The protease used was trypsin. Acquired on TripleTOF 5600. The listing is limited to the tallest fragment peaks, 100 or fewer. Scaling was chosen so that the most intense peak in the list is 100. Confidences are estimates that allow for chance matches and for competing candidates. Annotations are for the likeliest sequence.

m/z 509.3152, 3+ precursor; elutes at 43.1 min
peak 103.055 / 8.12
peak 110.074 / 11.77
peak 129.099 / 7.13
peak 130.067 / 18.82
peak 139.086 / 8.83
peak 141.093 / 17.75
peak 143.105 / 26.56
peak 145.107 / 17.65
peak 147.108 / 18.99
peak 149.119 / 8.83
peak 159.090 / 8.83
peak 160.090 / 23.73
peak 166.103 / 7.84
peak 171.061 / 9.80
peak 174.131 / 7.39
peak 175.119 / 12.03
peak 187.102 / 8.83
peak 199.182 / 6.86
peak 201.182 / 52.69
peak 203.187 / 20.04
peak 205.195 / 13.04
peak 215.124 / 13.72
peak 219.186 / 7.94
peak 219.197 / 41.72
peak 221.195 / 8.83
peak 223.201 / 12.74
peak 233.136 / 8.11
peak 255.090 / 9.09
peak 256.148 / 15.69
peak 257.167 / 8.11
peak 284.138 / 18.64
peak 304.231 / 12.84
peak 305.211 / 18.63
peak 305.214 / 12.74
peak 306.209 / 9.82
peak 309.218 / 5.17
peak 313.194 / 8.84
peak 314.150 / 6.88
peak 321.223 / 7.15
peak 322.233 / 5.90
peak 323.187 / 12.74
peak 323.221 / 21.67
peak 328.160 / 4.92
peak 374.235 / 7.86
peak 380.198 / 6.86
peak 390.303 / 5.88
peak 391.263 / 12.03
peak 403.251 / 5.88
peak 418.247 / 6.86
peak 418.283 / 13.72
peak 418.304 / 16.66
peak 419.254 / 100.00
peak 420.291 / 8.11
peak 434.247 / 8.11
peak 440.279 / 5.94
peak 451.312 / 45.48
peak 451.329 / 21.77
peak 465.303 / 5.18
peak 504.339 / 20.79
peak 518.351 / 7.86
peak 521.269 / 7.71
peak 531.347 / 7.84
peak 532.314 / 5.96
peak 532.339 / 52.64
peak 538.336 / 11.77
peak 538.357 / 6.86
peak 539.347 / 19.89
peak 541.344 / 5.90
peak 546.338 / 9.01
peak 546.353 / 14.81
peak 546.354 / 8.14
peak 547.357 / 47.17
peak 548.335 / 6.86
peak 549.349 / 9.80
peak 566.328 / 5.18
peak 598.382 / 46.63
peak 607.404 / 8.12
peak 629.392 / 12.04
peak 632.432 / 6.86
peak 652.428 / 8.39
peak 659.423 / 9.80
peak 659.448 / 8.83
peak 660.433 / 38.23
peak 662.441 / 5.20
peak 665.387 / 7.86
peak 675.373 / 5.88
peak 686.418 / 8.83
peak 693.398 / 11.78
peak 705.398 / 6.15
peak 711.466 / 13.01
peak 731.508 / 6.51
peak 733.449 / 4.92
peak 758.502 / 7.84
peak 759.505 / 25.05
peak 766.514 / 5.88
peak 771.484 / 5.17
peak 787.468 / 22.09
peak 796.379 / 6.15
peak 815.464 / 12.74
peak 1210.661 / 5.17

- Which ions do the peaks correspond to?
  419.254	b1
532.339	b2
598.382	y2
451.312	y1
787.468	a4
504.339	a2
305.211	intact tag
711.466	y3
815.464	b4
629.392	b3
391.263	a1
159.090	W immonium

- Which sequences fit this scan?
  [+304.2054]-NLPWLFK[+304.2054]
ID confidence: 0.99

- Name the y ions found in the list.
  y1, y2 and y3.

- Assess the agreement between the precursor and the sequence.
  A theoretical m/z of 509.3165 puts the error at -2.6 ppm.